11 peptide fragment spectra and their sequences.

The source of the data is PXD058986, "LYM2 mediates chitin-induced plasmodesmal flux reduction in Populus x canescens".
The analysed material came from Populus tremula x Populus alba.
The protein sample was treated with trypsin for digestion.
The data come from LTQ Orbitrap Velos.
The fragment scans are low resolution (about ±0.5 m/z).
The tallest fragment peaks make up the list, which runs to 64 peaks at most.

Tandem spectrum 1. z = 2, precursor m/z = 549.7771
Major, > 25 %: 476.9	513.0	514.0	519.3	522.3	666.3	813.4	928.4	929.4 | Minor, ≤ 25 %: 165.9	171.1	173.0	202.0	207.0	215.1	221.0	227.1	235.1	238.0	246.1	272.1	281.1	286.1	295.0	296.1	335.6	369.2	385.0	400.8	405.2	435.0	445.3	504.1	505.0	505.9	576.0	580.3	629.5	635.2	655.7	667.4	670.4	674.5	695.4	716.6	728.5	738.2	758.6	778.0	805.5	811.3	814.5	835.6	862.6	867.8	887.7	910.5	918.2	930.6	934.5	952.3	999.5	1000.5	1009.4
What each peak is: 246.1 (y2 +VK), 519.3 (y5 +DAS), 666.3 (y6 +F), 813.4 (y7 +F), 928.4 (y8 +D), 999.5 (y9 +A), 171.1 (b2 +VA), 286.1 (b3 +D), 580.3 (b5 +FF), 695.4 (b6 +D), 910.5 (y8-H2O), 934.5 (b9-H2O), 405.2 (a4), 667.4 (y6 isotope), 929.4 (y8 isotope), 1000.5 (y9 isotope)
Sequence: VADFFDASVK
Chance of being right: 99%

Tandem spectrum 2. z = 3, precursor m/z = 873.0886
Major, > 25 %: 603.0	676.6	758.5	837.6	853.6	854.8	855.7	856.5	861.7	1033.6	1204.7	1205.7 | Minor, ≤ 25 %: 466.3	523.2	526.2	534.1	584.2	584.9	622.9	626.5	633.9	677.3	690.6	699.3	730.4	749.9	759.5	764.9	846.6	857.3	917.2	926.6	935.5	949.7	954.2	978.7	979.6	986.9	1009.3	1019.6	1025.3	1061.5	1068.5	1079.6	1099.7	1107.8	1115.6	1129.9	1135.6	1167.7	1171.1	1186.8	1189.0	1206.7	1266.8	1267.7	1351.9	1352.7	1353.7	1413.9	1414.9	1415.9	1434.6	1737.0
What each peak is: 730.4 (y6), 978.7 (y8 +FT), 1107.8 (y9 +E), 1204.7 (y10 +P), 603.0 (y10++), 1351.9 (y11 +F), 676.6 (y11++), 1189.0 (y20++), 853.6 (b7), 1167.7 (b10 +SQV), 1266.8 (b11 +V), 633.9 (b11++), 1413.9 (b12 +F), 1099.7 (b18++), 1186.8 (y10-H2O), 935.5 (b16-H2O++), 1009.3 (b17-H2O++), 979.6 (y8 isotope), 1205.7 (y10 isotope), 1267.7 (b11 isotope), 1414.9 (b12 isotope)
Sequence: LQSFTFESQVVFPEFTFYDGTK
Chance of being right: 90%

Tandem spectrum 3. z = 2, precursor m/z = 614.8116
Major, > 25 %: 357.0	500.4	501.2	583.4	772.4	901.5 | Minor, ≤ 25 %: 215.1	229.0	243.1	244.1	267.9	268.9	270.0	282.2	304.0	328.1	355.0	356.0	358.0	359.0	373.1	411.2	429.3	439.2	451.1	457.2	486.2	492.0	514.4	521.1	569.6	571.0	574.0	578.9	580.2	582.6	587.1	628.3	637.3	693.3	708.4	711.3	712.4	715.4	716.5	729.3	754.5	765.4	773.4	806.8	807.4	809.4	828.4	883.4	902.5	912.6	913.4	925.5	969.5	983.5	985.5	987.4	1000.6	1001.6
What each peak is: 304.0 (y2 +ER), 500.4 (y4 +PV), 628.3 (y5 +Q), 715.4 (y6 +S), 772.4 (y7 +G), 901.5 (y8 +E), 1000.6 (y9 +V), 229.0 (b2 +LD), 328.1 (b3 +V), 457.2 (b4 +E), 514.4 (b5 +G), 729.3 (b7 +SQ), 925.5 (b9 +PV), 883.4 (y8-H2O), 983.5 (y9-NH3), 439.2 (b4-H2O), 711.3 (b7-H2O), 809.4 (b8-NH3), 429.3 (a4), 501.2 (y4 isotope), 716.5 (y6 isotope), 773.4 (y7 isotope), 902.5 (y8 isotope), 1001.6 (y9 isotope)
Sequence: LDVEGSQPVER
Chance of being right: 99%

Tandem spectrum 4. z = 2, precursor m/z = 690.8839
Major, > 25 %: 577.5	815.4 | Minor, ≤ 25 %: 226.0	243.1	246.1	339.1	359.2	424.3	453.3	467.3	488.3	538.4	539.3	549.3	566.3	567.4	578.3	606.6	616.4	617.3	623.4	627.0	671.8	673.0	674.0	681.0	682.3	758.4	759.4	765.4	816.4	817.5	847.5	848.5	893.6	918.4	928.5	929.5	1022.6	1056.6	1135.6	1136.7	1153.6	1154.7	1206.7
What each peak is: 246.1 (y2 +AR), 359.2 (y3 +L), 488.3 (y4 +E), 616.4 (y5 +Q), 758.4 (y7 +AA), 815.4 (y8 +G), 928.5 (y9 +L), 1153.6 (y11 +PQ), 577.5 (y11++), 627.0 (y12++ +V), 453.3 (b5), 566.3 (b6 +L), 623.4 (b7 +G), 765.4 (b9 +AA), 549.3 (b6-NH3), 538.4 (a6), 567.4 (b6 isotope), 617.3 (y5 isotope), 759.4 (y7 isotope), 816.4 (y8 isotope), 929.5 (y9 isotope), 1154.7 (y11 isotope)
Sequence: AGVPQLGAAQELAR
Chance of being right: 99%

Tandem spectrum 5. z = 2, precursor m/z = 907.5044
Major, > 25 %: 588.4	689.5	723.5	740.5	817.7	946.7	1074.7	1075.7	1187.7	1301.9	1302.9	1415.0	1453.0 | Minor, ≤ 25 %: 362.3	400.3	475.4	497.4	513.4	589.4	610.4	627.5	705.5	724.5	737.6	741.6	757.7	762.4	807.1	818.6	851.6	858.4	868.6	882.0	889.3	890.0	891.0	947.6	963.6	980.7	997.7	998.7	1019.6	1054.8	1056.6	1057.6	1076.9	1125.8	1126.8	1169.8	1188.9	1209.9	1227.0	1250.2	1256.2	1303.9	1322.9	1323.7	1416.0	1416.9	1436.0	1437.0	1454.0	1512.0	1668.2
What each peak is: 362.3 (y4), 475.4 (y5 +L), 588.4 (y6 +L), 689.5 (y7 +T), 817.7 (y9 +GA), 946.7 (y10 +E), 1074.7 (y11 +Q), 1187.7 (y12 +I), 1301.9 (y13 +N), 1415.0 (y14 +L), 757.7 (y15++ +V), 807.1 (y16++ +V), 400.3 (b4), 513.4 (b5 +L), 627.5 (b6 +N), 740.5 (b7 +I), 868.6 (b8 +Q), 997.7 (b9 +E), 1054.8 (b10 +G), 1125.8 (b11 +A), 1453.0 (b14 +TLL), 1668.2 (b17 +GGT), 1056.6 (y11-H2O), 1057.6 (y11-NH3), 1169.8 (y12-H2O), 610.4 (b6-NH3), 723.5 (b7-NH3), 851.6 (b8-NH3), 980.7 (b9-NH3), 1209.9 (b12-NH3), 1322.9 (b13-NH3), 1436.0 (b14-NH3), 724.5 (b7-NH3 isotope), 741.6 (b7 isotope), 818.6 (y9 isotope), 947.6 (y10 isotope), 998.7 (b9 isotope), 1075.7 (y11 isotope), 1188.9 (y12 isotope), 1302.9 (y13 isotope), 1416.0 (y14 isotope), 1454.0 (b14 isotope)
Sequence: SNVVLNIQEGATLLGGTK
Chance of being right: 99%

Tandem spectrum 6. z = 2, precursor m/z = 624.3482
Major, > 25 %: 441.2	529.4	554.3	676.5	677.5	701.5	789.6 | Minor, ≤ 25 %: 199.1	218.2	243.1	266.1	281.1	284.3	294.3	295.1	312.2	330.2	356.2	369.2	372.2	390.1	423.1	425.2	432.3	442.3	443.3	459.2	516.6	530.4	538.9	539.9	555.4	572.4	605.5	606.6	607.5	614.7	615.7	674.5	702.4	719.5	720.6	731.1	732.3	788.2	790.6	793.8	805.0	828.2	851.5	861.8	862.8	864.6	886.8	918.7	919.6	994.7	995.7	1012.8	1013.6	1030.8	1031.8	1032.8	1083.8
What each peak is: 432.3 (y4), 529.4 (y5 +P), 676.5 (y6 +F), 789.6 (y7 +L), 918.7 (y8 +E), 1031.8 (y9 +I), 516.6 (y9++), 459.2 (b4), 572.4 (b5 +L), 719.5 (b6 +F), 312.2 (b3-H2O), 441.2 (b4-H2O), 554.3 (b5-H2O), 701.5 (b6-H2O), 530.4 (y5 isotope), 555.4 (b5-H2O isotope), 677.5 (y6 isotope), 720.6 (b6 isotope), 790.6 (y7 isotope), 919.6 (y8 isotope), 1032.8 (y9 isotope)
Sequence: ESIELFPTLAK
Chance of being right: 99%

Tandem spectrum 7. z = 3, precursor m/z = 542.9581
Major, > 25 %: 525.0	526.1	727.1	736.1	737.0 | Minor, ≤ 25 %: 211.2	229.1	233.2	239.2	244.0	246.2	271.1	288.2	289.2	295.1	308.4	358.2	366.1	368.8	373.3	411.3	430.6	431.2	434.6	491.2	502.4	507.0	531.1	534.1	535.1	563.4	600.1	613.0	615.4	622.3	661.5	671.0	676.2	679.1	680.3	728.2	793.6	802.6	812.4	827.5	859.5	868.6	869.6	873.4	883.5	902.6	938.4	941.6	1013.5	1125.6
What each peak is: 288.2 (y2 +LR), 502.4 (y4 +VD), 615.4 (y5 +I), 600.1 (y10++), 679.1 (y12++ +GT), 736.1 (y13++ +N), 491.2 (y13+++), 368.8 (b8++), 507.0 (b10++ +EF), 1125.6 (b11 +I), 563.4 (b11++), 613.0 (b12++ +V), 727.1 (b14++ +DL), 873.4 (y7-H2O), 411.3 (b5-H2O), 661.5 (b13-H2O++)
Sequence: GVNGTVAHEFIVDLR
Chance of being right: 99%

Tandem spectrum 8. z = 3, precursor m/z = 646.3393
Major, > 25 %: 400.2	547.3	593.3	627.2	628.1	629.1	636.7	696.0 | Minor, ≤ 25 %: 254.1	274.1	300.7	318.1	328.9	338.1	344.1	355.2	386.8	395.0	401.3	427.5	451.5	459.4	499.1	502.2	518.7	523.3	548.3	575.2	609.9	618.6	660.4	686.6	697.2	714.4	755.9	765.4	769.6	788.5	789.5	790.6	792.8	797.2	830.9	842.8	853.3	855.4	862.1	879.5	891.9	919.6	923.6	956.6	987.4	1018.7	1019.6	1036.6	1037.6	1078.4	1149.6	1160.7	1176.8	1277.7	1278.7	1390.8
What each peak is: 400.2 (y3 +PQR), 547.3 (y4 +F), 660.4 (y5 +I), 788.5 (y6 +Q), 395.0 (y6++), 451.5 (y7++ +L), 862.1 (y14++), 344.1 (b3 +LTE), 923.6 (b8), 1036.6 (b9 +L), 518.7 (b9++), 1149.6 (b10 +L), 575.2 (b10++), 1277.7 (b11 +Q), 1390.8 (b12 +I), 696.0 (b12++), 769.6 (b13++ +F), 401.3 (y3 isotope), 548.3 (y4 isotope), 789.5 (y6 isotope), 1037.6 (b9 isotope), 1278.7 (b11 isotope)
Sequence: LTEEYSEALLQIFPQR
Chance of being right: 99%

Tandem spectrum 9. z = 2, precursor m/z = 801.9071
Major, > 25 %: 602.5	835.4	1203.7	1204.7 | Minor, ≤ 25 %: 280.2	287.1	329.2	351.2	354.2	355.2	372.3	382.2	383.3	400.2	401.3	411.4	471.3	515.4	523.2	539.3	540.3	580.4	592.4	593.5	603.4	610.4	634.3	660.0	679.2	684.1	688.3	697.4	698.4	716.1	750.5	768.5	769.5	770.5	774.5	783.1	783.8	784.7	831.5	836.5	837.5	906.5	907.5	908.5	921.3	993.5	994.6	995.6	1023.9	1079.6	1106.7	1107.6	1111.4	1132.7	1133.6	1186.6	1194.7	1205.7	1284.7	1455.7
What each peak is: 835.4 (y9), 906.5 (y10 +A), 993.5 (y11 +S), 1203.7 (y13 +PL), 602.5 (y13++), 716.1 (y16++ +GGI), 400.2 (b5), 610.4 (b7 +PL), 697.4 (b8 +S), 768.5 (b9 +A), 382.2 (b5-H2O), 750.5 (b9-H2O), 372.3 (a5), 383.3 (b5-H2O isotope), 401.3 (b5 isotope), 698.4 (b8 isotope), 836.5 (y9 isotope), 907.5 (y10 isotope), 994.6 (y11 isotope), 1204.7 (y13 isotope)
Sequence: ATGGIPLSAPASSSSGSR
Chance of being right: 99%

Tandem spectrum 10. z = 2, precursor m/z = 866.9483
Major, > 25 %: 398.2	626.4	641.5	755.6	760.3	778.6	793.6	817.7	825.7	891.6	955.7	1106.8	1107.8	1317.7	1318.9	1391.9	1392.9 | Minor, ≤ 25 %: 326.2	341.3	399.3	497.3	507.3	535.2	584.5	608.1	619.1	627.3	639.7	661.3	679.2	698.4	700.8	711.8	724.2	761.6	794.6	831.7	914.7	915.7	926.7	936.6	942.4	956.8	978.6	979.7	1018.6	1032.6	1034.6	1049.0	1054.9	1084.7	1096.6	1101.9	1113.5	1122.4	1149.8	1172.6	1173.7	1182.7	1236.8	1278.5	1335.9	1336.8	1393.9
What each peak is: 398.2 (y4), 497.3 (y5 +V), 584.5 (y6 +S), 641.5 (y7 +G), 698.4 (y8 +G), 755.6 (y9 +G), 955.7 (y11 +LS), 1054.9 (y12 +V), 778.6 (b7), 891.6 (b8 +L), 978.6 (b9 +S), 1149.8 (b12 +GGG), 1236.8 (b13 +S), 761.6 (b7-NH3), 1018.6 (b10-NH3), 1317.7 (b14-H2O), 507.3 (a4), 399.3 (y4 isotope), 956.8 (y11 isotope), 979.7 (b9 isotope), 1318.9 (b14-H2O isotope)
Sequence: [-17.0265]-QYFIGSVLSGGGSVPGPK
Chance of being right: 99%

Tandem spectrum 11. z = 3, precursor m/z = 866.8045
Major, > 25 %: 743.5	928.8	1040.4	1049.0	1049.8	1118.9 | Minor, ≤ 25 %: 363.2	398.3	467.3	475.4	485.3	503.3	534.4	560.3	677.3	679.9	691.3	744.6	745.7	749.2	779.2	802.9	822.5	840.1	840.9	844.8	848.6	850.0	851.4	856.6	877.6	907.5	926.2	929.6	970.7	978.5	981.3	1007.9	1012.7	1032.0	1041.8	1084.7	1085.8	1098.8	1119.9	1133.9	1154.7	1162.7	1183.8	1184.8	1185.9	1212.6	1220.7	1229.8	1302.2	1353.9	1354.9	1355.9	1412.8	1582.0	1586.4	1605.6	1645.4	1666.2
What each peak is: 363.2 (y3 +SEK), 743.5 (y7), 856.6 (y8 +L), 970.7 (y9 +N), 1084.7 (y10 +N), 1183.8 (y11 +V), 1049.0 (y21++), 1220.7 (y25++), 503.3 (b6), 1229.8 (b14), 928.8 (b20++), 1118.9 (b24++), 485.3 (b6-H2O), 475.4 (a6), 744.6 (y7 isotope), 1085.8 (y10 isotope), 1184.8 (y11 isotope)
Sequence: SAASSVPASGLTTVSVVNNLPIGISEK
Chance of being right: 90%